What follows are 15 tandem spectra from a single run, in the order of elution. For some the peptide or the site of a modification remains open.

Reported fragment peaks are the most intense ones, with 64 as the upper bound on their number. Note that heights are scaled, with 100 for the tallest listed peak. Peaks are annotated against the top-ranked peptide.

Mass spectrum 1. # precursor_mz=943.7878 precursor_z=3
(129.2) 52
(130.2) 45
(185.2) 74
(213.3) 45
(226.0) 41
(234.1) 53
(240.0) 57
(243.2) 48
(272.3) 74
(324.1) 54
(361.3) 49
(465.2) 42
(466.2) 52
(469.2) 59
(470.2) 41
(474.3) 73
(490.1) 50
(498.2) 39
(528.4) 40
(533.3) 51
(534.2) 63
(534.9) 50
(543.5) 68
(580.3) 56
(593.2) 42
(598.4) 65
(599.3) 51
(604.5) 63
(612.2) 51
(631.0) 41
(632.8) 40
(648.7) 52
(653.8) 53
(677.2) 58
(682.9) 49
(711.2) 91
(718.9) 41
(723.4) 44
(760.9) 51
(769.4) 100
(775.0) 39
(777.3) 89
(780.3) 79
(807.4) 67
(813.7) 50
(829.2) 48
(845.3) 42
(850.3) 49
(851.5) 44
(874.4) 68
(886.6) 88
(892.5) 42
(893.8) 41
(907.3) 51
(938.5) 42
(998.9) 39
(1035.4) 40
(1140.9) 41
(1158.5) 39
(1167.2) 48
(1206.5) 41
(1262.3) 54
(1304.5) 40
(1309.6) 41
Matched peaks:
777.3 → y6
892.5 → y7 +D
1304.5 → y11
938.5 → y16 2+
243.2 → b2 +KN
598.4 → b5 +VQQ
1309.6 → b11
Best hit: KNVQQLNQNELQSPDSIDEQEEDK isolated at M+1 0.99
Matched intensity: 11%
Bond coverage: 7 of 23
Observed mass: 2828.342 Da (M+1 peak)

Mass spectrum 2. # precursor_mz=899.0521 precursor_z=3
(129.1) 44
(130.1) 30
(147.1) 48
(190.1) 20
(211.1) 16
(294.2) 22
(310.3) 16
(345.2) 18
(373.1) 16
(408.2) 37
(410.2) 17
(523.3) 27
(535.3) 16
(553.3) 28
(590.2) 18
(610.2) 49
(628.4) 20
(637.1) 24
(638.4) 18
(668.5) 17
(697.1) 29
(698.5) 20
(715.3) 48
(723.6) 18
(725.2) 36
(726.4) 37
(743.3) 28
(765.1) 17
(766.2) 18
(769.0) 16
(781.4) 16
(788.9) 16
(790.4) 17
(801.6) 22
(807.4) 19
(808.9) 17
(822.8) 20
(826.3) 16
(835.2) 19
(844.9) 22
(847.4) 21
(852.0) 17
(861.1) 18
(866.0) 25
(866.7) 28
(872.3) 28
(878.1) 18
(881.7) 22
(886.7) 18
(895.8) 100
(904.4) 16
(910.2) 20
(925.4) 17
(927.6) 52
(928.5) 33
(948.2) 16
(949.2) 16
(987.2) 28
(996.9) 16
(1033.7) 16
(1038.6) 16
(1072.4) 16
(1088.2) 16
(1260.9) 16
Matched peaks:
147.1 → y1 +K
294.2 → y2 +F
408.2 → y3 +N
523.3 → y4 +D
638.4 → y5 +D
697.1 → y16 3+
1260.9 → y20 2+
743.3 → b7
881.7 → b15 2+
129.1 → y1-H2O
373.1 → b4-NH3
726.4 → b7-NH3
715.3 → a7
925.4 → a9
927.6 → y15-H3PO4 2+ or y14 2+
866.0 → p-H3PO4 3+
Best hit: SSNTDTHPLM[+15.9949]YDNRLS[+79.9663]QDDNFK isolated at M+1 0.85
Matched intensity: 32%
Bond coverage: 9 of 21
Observed mass: 2694.134 Da (M+1 peak)

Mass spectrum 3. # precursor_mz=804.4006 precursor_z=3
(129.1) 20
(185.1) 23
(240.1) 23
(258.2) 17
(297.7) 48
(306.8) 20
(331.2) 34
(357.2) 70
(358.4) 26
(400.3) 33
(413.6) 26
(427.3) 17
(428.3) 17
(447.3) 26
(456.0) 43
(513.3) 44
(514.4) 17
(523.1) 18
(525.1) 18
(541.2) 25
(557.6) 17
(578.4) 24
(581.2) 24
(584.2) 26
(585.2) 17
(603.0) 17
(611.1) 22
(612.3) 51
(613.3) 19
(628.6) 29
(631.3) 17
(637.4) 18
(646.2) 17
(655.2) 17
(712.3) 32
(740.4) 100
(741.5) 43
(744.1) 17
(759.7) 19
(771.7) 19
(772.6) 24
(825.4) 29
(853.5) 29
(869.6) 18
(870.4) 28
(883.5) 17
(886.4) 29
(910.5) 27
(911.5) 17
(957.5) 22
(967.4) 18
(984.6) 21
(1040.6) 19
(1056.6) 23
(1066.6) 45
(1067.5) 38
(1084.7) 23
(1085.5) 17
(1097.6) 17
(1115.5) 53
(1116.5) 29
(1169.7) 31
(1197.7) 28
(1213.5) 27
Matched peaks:
331.2 → y3 +PSK
870.4 → y8
984.6 → y9 +N
1213.5 → y12 +GTA
258.2 → b2 +RT
357.2 → b3 +V
541.2 → b5 +PS
612.3 → b6 +A
306.8 → b6 2+
740.4 → b7 +Q
853.5 → b8 +L
427.3 → b8 2+
910.5 → b9 +G
456.0 → b9 2+
1084.7 → b11 +SS
1197.7 → b12 +I
1040.6 → b21 2+
400.3 → y4-H3PO4
513.3 → y5-H3PO4
967.4 → y9-NH3
1115.5 → y12-H3PO4
240.1 → b2-H2O
1066.6 → b11-H2O
1056.6 → a11
129.1 → a1 or y1-H2O
886.4 → y9-H3PO4 or y19-H3PO4 2+
771.7 → p-H3PO4 3+
514.4 → y5-H3PO4 isotope
613.3 → b6 isotope
741.5 → b7 isotope
911.5 → b9 isotope
1067.5 → b11-H2O isotope
1085.5 → b11 isotope
1116.5 → y12-H3PO4 isotope
Best hit: RTVPSAQLGSSIGTANGSDLS[+79.9663]PSK isolated at M+1 0.95
Matched intensity: 61%
Bond coverage: 12 of 23
Observed mass: 2410.180 Da (M+1 peak)

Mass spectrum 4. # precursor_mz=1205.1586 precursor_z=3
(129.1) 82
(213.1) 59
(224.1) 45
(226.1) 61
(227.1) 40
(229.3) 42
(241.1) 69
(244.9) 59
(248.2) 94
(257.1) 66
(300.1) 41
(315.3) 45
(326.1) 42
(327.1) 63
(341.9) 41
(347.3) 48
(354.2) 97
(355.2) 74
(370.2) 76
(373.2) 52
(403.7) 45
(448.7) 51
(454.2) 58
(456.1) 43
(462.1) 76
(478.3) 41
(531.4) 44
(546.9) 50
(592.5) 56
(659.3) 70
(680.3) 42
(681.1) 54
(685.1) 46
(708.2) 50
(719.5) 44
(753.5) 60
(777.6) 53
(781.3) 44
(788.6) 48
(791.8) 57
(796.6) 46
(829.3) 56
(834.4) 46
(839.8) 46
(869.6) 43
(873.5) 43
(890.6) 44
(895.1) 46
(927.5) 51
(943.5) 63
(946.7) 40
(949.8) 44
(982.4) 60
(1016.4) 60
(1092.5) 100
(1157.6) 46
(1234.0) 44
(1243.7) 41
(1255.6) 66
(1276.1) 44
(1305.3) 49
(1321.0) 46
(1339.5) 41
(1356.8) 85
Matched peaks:
248.2 → y2 +TK
347.3 → y3 +V
462.1 → y4 +D
719.5 → y6 +QE
834.4 → y7 +D
1092.5 → y9 +EE
1255.6 → y10 +Y
1356.8 → y11 +T
129.1 → b2 +GA
257.1 → b4 +GA
659.3 → b8
Best hit: GAGADATDTQEQDDVGGSGTT[+79.9663]QNTYEEDQEDVTK isolated at M+1 0.25 or GAGADATDTQEQDDVGGS[+79.9663]GTTQNTYEEDQEDVTK isolated at M+1 0.20 or GAGADATDTQEQDDVGGSGT[+79.9663]TQNTYEEDQEDVTK isolated at M+1 0.15 or GAGADATDT[+79.9663]QEQDDVGGSGTTQNTYEEDQEDVTK isolated at M+1 0.10
Observed mass: 3612.454 Da (M+1 peak)

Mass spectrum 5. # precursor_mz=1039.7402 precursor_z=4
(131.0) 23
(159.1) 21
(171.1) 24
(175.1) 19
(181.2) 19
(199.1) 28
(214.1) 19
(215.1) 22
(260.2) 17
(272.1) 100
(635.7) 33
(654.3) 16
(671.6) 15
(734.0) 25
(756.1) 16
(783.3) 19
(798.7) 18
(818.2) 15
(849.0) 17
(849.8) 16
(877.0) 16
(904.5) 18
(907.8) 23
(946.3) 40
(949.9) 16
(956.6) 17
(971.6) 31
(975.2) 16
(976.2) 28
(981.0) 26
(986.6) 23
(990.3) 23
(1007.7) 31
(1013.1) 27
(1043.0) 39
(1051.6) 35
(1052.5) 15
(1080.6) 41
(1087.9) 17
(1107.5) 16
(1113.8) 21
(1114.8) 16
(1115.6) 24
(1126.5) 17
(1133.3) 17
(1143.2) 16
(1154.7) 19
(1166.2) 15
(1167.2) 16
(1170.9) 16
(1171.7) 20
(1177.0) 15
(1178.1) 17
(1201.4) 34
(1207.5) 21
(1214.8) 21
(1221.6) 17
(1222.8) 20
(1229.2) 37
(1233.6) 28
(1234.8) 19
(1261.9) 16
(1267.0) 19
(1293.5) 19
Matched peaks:
175.1 → y1 +R
272.1 → y2 +P
971.6 → y16 2+
159.1 → b2 +SA
260.2 → b3 +T
1043.0 → b20 2+
1222.8 → b23 2+ +EET
635.7 → y11-H3PO4 2+
1051.6 → y18-H3PO4 2+
1115.6 → y19-H3PO4 2+
1229.2 → y21-H3PO4 2+
131.0 → a2
1107.5 → b21 2+ or y9-H2O
Best hit: SATPTSSSTTVTTHLQNIKEEETNDDELTQVDRSS[+79.9663]PR isolated at M+1 0.75 or SATPTSSSTTVTTHLQNIKEEETNDDELTQVDRS[+79.9663]SPR isolated at M+1 0.10
Observed mass: 4154.932 Da (M+1 peak)

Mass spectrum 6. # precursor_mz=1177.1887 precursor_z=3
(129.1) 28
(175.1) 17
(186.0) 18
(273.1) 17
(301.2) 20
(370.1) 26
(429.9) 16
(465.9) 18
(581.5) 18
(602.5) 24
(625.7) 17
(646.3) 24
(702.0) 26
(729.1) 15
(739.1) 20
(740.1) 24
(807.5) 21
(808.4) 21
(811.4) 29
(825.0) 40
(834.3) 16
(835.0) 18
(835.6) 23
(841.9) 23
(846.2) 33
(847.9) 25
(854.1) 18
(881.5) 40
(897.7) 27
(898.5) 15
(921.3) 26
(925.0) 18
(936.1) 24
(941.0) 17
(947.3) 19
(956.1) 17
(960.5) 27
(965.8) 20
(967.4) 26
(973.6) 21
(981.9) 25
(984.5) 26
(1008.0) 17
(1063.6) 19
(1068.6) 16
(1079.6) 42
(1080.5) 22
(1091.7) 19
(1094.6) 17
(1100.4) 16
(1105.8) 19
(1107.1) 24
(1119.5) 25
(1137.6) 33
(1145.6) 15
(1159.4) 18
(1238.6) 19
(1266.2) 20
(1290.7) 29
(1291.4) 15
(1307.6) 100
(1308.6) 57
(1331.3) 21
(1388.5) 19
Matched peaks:
175.1 → y1 +R
807.5 → y8
1079.6 → y11 +NSA
1307.6 → y13 +PM
941.0 → y18 2+
301.2 → b2 +HY
967.4 → b8
1068.6 → b9 +T
825.0 → b14 2+
1290.7 → y13-NH3
1137.6 → b10-H3PO4
273.1 → a2
947.3 → b16 2+ or y10-H2O
1080.5 → y11 isotope
1308.6 → y13 isotope
Best hit: HYEEAHISTS[+79.9663]PNTTNMSQIPMNSAGNTSSSVR isolated at M+1 0.55 or HYEEAHISTSPNT[+79.9663]TNMSQIPMNSAGNTSSSVR isolated at M+1 0.05 or HYEEAHISTSPNTT[+79.9663]NMSQIPMNSAGNTSSSVR isolated at M+1 0.05 or HYEEAHISTSPNTTNMS[+79.9663]QIPMNSAGNTSSSVR isolated at M+1 0.05
Observed mass: 3528.544 Da (M+1 peak)

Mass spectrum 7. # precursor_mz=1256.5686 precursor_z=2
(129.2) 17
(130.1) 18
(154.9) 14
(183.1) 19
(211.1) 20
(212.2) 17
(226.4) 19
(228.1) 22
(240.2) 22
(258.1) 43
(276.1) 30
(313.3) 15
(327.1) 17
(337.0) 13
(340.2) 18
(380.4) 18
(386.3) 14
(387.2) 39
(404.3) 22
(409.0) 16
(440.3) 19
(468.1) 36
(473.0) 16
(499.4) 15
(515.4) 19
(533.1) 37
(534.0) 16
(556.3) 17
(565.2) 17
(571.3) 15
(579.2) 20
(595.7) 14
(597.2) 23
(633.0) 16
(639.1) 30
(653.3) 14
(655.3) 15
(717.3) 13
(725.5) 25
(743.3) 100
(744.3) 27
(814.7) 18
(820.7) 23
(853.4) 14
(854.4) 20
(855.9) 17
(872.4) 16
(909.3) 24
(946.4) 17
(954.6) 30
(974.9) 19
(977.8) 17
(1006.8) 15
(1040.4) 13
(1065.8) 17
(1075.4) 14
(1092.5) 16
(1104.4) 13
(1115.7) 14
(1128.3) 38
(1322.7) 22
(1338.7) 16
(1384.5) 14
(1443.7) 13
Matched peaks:
276.1 → y2 +EK
404.3 → y3 +Q
533.1 → y4 +E
743.3 → y6 +PL
258.1 → y2-H2O
853.4 → y7-H2O
854.4 → y7-NH3
1128.3 → y20-H3PO4 2+
228.1 → b3-H3PO4
565.2 → b6-H2O
597.2 → b12-H3PO4 2+
1322.7 → b13-H3PO4
534.0 → y4 isotope
744.3 → y6 isotope
Best hit: SAS[+79.9663]ISGISDHQQEGYQPLEQEK isolated at M+1 0.40 or S[+79.9663]ASISGISDHQQEGYQPLEQEK isolated at M+1 0.30 or SASIS[+79.9663]GISDHQQEGYQPLEQEK isolated at M+1 0.10
Observed mass: 2511.123 Da (M+1 peak)

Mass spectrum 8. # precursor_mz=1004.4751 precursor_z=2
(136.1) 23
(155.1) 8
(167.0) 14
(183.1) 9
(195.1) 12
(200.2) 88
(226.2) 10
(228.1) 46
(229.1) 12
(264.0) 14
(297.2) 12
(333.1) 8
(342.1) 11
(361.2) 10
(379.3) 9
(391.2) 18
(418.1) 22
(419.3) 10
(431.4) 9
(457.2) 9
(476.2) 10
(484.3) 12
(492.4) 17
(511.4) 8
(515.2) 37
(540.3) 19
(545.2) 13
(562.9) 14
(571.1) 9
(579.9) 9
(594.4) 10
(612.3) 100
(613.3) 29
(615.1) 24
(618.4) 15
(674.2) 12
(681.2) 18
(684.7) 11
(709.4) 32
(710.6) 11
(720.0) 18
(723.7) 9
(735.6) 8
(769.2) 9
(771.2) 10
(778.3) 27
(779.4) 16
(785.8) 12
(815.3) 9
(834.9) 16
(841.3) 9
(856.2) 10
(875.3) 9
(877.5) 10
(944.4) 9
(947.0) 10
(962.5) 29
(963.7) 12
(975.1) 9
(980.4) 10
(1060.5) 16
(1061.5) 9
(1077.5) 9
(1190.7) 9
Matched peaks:
418.1 → y4
515.2 → y5 +P
612.3 → y6 +P
779.4 → y7 +S[+79.9663]
1060.5 → y10 +PSP
947.0 → y17 2+
228.1 → b2 +NI
391.2 → b3 +Y
492.4 → b4 +T
594.4 → y6-H2O
778.3 → y8-H3PO4
962.5 → y10-H3PO4
1190.7 → y12-H3PO4
709.4 → y14-H3PO4 2+
815.3 → b7-H2O
200.2 → a2
136.1 → imm(Y)
613.3 → y6 isotope
1061.5 → y10 isotope
Best hit: NIYTNINNPSPS[+79.9663]PPPSSK isolated at M+1 0.90 or NIYTNINNPS[+79.9663]PSPPPSSK isolated at M+1 0.10
Matched intensity: 52%
Bond coverage: 9 of 17
Observed mass: 2006.936 Da (M+1 peak)

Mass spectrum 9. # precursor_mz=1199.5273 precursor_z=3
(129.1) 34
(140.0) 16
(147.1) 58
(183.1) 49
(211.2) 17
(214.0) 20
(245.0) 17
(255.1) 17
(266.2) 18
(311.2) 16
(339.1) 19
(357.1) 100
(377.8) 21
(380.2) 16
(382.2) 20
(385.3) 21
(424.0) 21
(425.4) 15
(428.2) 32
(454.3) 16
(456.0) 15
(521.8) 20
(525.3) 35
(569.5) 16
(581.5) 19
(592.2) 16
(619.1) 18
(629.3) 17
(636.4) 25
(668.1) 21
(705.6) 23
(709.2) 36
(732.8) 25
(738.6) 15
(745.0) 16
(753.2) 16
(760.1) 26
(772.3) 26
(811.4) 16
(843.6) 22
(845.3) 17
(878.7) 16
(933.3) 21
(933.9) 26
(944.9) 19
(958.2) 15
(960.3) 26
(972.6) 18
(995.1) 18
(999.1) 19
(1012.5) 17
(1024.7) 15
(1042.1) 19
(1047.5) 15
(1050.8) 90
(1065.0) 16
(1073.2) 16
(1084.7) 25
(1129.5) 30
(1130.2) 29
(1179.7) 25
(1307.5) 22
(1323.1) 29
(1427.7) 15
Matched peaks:
147.1 → y1 +K
357.1 → y3 +PI
428.2 → y4 +A
525.3 → y5 +P
385.3 → y7 2+ +DE
1084.7 → y10 +EAD
1050.8 → y19 2+
1024.7 → b27 3+
129.1 → y1-H2O
636.4 → y6-H2O
709.2 → b6-NH3
1307.5 → b24-H3PO4 2+
Best hit: KS[+79.9663]SDIDQVNNAEDPSRDTSGWEEADDEPAPIK isolated at M+1 0.45 or KSS[+79.9663]DIDQVNNAEDPSRDTSGWEEADDEPAPIK isolated at M+1 0.35
Observed mass: 3595.560 Da (M+1 peak)

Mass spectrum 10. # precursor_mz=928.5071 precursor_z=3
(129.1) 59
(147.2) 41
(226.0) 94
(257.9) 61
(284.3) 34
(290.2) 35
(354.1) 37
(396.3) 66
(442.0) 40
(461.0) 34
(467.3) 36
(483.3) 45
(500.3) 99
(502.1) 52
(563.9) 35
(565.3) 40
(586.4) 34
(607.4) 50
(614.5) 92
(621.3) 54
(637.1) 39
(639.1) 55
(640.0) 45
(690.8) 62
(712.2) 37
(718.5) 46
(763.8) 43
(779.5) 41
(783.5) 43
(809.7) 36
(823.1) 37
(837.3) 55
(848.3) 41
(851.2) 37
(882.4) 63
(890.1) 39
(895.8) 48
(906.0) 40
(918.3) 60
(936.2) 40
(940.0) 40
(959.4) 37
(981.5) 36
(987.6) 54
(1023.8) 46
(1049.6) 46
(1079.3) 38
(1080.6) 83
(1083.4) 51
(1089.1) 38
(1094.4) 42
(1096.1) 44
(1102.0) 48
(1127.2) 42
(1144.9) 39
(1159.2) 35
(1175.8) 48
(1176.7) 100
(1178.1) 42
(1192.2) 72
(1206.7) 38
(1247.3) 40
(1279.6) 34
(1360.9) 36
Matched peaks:
147.2 → y1 +K
500.3 → y4 +PQQ
809.7 → y7 +PVL
1175.8 → y10 +PIR
981.5 → b9
1080.6 → b10 +V
987.6 → b18 2+
396.3 → b4-H3PO4
895.8 → p-H3PO4 3+
Best hit: LGRS[+79.9663]PVFSGVTNQPSPIRPVLPQQK isolated at M+1 0.95
Matched intensity: 17%
Bond coverage: 6 of 24
Observed mass: 2782.499 Da (M+1 peak)

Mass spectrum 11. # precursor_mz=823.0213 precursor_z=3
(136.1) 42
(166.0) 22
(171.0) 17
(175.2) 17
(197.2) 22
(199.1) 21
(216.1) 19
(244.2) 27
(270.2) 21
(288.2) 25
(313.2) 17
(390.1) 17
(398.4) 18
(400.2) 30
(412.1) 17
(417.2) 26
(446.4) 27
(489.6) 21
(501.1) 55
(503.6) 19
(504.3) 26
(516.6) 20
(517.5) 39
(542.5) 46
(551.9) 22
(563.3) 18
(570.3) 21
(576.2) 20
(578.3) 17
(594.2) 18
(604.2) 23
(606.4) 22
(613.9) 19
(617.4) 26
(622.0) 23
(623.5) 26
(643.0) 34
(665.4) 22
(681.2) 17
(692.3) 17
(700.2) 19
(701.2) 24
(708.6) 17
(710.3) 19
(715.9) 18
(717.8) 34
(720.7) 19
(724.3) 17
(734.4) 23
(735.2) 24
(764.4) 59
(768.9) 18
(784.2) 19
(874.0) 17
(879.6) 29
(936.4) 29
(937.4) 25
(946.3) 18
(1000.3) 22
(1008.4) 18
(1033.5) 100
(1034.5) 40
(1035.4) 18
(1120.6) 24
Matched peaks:
175.2 → y1 +R
390.1 → y3 +QS
504.3 → y4 +N
764.4 → y6 +FL
879.6 → y7 +D
1033.5 → y9 +PG
1120.6 → y10 +S
244.2 → y2-H2O
606.4 → b7-H3PO4
517.5 → b11-H3PO4 2+ or y9 2+
617.4 → y5 or b6
936.4 → y8 or b10-H3PO4
1034.5 → y9 isotope
Best hit: S[+79.9663]SFSGASSNEPTNSPGDFLNQSR isolated at M+1 0.30 or SSFS[+79.9663]GASSNEPTNSPGDFLNQSR isolated at M+1 0.20 or SS[+79.9663]FSGASSNEPTNSPGDFLNQSR isolated at M+1 0.20 or SSFSGASSNEPTNS[+79.9663]PGDFLNQSR isolated at M+1 0.10
Observed mass: 2466.042 Da (M+1 peak)

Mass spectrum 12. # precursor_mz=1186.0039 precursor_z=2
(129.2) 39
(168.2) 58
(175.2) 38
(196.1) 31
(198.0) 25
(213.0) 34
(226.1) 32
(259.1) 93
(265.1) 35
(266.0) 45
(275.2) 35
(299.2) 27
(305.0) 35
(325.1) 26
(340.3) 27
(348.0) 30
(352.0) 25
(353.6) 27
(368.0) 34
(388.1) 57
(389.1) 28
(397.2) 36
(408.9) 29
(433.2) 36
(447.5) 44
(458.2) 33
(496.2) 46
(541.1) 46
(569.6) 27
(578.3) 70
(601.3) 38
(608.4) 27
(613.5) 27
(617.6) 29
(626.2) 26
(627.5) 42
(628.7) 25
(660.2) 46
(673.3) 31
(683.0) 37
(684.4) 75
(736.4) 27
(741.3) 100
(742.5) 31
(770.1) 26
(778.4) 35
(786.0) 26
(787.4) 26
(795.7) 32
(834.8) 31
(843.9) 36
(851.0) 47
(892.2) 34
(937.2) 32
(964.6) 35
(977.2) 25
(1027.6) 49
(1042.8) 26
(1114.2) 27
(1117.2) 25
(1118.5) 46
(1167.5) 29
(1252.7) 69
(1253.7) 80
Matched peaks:
175.2 → y1 +R
578.3 → y4 +QQF
741.3 → y5 +Y
1027.6 → y8 +GND
1252.7 → y10 +PQ
1118.5 → b9
736.4 → b6-NH3
742.5 → y5 isotope
Best hit: EM[+15.9949]EYALS[+79.9663]PTPQGNDYQQFR isolated at M+1 0.45 or EM[+15.9949]EYALSPT[+79.9663]PQGNDYQQFR isolated at M+1 0.20 or EM[+15.9949]EY[+79.9663]ALSPTPQGNDYQQFR isolated at M+1 0.10
Observed mass: 2369.993 Da (M+1 peak)

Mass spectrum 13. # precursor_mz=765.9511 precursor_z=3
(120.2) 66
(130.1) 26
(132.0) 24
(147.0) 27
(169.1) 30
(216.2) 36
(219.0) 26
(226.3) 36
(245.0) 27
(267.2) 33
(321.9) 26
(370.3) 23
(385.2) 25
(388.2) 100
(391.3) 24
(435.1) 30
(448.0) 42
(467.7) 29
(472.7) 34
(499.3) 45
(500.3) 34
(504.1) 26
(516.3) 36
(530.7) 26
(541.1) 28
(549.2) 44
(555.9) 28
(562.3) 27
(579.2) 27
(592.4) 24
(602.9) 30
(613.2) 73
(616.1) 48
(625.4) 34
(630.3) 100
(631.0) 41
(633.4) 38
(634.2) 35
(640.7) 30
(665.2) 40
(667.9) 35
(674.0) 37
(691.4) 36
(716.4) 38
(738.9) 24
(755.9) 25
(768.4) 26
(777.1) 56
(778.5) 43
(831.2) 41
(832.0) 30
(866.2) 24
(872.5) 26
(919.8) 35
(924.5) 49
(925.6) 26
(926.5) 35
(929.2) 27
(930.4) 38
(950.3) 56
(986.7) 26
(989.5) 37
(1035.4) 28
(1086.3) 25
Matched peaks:
147.0 → y1 +K
388.2 → y4 +GPS
516.3 → y5 +Q
630.3 → y6 +N
924.5 → y8 +FF
219.0 → b2 +FA
616.1 → b5 +DS[+79.9663]D
130.1 → y1-NH3
1035.4 → y9-NH3
929.2 → b8-H3PO4
120.2 → imm(F)
925.6 → y8 isotope
Best hit: FADS[+79.9663]DS[+79.9663]EDESQFFNQGPSK isolated at M+1 0.45 or FADS[+79.9663]DSEDES[+79.9663]QFFNQGPSK isolated at M+1 0.30 or FADSDS[+79.9663]EDES[+79.9663]QFFNQGPSK isolated at M+1 0.20
Observed mass: 2294.831 Da (M+1 peak)

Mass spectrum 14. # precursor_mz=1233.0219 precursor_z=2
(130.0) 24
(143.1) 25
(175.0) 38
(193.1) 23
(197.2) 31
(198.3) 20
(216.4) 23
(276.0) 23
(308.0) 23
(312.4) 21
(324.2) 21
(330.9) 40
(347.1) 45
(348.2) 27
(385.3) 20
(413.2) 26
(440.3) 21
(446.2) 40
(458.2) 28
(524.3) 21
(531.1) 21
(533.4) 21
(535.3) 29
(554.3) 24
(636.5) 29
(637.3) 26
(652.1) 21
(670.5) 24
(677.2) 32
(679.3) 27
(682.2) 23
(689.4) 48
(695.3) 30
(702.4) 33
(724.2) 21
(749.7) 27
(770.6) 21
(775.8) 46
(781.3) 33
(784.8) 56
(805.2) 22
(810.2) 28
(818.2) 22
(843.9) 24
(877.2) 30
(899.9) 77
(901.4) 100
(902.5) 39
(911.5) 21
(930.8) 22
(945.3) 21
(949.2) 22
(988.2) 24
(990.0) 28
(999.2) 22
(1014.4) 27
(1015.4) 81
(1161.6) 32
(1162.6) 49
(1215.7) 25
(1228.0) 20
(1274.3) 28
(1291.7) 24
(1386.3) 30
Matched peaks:
175.0 → y1 +R
276.0 → y2 +T
347.1 → y3 +A
446.2 → y4 +V
689.4 → y5 +Y[+79.9663]
818.2 → y6 +E
999.2 → y7 +T[+79.9663]
308.0 → b3 +GYS
901.4 → y7-H3PO4
1161.6 → y9-H3PO4
193.1 → a2
1014.4 → y8-H3PO4 or y16 2+
902.5 → y7-H3PO4 isotope
Best hit: GYSENPVENSQFLT[+79.9663]EY[+79.9663]VATR isolated at M+1 0.95
Matched intensity: 25%
Bond coverage: 8 of 19
Observed mass: 2464.029 Da (M+1 peak)

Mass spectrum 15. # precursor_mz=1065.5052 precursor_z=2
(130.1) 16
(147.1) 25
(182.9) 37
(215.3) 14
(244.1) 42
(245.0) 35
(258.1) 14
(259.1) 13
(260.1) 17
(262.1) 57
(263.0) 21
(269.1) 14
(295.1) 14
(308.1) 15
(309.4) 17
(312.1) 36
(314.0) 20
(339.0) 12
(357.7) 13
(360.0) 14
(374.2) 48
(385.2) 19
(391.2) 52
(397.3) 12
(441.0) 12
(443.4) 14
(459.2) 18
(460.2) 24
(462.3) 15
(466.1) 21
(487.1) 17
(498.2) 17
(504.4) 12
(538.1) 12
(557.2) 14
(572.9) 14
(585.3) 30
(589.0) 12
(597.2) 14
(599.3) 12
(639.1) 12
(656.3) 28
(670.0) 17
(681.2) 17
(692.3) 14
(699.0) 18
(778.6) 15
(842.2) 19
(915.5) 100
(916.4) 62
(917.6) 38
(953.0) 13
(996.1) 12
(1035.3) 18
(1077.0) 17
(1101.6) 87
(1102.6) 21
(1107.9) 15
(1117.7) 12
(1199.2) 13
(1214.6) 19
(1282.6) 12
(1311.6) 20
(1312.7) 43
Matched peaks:
147.1 → y1 +K
260.1 → y2 +L
460.2 → y4 +EA
915.5 → y8
1101.6 → y10 +GE
1214.6 → y11 +I
262.1 → b2 +FN
391.2 → b3 +E
504.4 → b4 +L
244.1 → b2-H2O
374.2 → b3-NH3
1311.6 → b11 or y12
916.4 → y8 isotope
1102.6 → y10 isotope
Best hit: FNELFS[+79.9663]PIGEPTQEEALK isolated at M+1 0.99
Matched intensity: 40%
Bond coverage: 9 of 17
Observed mass: 2128.996 Da (M+1 peak)

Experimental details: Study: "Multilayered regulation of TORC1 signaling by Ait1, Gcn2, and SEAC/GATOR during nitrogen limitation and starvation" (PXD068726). Material from Saccharomyces cerevisiae was analysed. Proteolysis was carried out with trypsin. Recorded on Orbitrap Fusion Lumos. Low-resolution MS/MS; allow 0.5 m/z on fragment masses.